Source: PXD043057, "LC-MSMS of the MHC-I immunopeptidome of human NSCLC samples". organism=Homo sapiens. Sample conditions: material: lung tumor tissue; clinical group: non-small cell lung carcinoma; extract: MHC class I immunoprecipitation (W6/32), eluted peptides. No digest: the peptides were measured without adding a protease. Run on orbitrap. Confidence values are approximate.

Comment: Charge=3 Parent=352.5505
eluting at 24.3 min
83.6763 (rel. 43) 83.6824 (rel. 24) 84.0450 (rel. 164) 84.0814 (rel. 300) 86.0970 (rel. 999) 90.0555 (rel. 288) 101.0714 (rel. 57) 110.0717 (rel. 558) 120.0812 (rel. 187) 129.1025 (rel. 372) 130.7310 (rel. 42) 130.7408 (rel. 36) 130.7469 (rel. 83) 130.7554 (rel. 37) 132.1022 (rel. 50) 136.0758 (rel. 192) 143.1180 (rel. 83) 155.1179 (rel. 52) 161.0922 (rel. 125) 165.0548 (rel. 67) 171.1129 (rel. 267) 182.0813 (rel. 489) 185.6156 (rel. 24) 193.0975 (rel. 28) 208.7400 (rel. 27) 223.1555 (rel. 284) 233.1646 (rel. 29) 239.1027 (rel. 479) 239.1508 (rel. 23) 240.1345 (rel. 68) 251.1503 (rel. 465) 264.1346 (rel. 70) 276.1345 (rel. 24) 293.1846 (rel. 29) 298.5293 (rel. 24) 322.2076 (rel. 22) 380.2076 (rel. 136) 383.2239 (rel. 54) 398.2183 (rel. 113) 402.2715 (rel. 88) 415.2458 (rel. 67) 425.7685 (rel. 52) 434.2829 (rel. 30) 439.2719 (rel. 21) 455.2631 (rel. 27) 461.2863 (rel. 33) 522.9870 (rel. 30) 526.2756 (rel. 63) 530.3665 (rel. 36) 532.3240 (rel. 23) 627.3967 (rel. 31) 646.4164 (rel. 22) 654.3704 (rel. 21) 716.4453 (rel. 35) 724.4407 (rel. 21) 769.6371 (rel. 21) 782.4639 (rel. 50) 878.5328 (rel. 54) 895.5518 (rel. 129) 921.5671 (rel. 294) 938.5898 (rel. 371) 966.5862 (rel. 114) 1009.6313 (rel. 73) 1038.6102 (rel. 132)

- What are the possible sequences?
  #1 HLFQKKLAA	99%

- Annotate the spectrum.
  90.0555 y(1)
161.0922 y(2)
402.2715 y(4)
530.3665 y(5)
251.1503 b(2)
398.2183 b(3)
526.2756 b(4)
654.3704 b(5)
782.4639 b(6)
895.5518 b(7)
966.5862 b(8)
380.2076 b(3)-H2O
383.2239 b(6)-NH3^2
878.5328 b(7)-NH3
439.2719 b(7)-H2O^2
223.1555 a(2)
938.5898 a(8)
276.1345 internal FQ
532.3240 internal FQKK
84.0450 imm. Q-NH3
84.0814 imm. K-NH3
86.0970 imm. L/I
101.0714 imm. Q
110.0717 imm. H
120.0812 imm. F

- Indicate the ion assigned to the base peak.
  m/z 86.0970 is identified as imm. L/I, representing the immonium ion of leucine or isoleucine.

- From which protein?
  Guanylate-binding protein 3 (GBP3, Q9H0R5), residues 376 to 384.